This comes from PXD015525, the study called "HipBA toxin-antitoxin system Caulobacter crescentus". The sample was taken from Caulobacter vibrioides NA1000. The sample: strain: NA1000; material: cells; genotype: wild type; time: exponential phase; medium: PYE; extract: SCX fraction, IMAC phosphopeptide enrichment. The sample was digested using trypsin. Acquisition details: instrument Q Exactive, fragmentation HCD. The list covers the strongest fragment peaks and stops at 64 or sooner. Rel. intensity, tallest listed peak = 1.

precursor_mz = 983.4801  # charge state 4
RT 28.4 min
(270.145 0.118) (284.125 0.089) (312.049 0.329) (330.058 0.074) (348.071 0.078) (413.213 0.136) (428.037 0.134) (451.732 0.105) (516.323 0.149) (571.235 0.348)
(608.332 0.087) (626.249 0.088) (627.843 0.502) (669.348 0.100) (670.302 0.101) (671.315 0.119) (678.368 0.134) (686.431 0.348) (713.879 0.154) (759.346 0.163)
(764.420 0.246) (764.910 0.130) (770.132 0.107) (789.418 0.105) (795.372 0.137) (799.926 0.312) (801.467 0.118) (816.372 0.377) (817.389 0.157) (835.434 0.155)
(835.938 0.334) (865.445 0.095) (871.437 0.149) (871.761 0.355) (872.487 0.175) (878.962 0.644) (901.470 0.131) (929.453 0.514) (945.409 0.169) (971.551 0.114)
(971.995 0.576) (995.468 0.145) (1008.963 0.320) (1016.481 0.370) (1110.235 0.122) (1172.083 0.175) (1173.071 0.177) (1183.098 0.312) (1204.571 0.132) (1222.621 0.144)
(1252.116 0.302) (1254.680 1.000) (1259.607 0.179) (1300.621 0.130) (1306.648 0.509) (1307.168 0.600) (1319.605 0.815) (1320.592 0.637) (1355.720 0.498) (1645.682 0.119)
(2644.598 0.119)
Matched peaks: y5 (516.323), y7 (686.431), y8 (801.467), y9 (872.487), y10 (971.551), y13 (1254.680), y13++ (627.843), y14 (1355.720), y14++ (678.368), y15++ (713.879), y16++ (764.420), y17++ (799.926), y18++ (835.434), y19++ (878.962), y20++ (971.995), y24++ (1172.083), y25++ (1222.621), y27++ (1306.648), y27+++ (871.437), b7 (759.346), b8 (816.372), b9 (929.453), b10 (1016.481), b12 (1204.571), b13 (1319.605), b19++ (945.409), b6-H2O (670.302), int. PAT (270.145), int. DPA (284.125), int. PATGED (571.235)
Suggested sequence: W[+31.9898]RAGQGAGLSSTDPATGEDVWSAATATPADVADAVAAARK (80%)
Observed mass: 3929.891 Da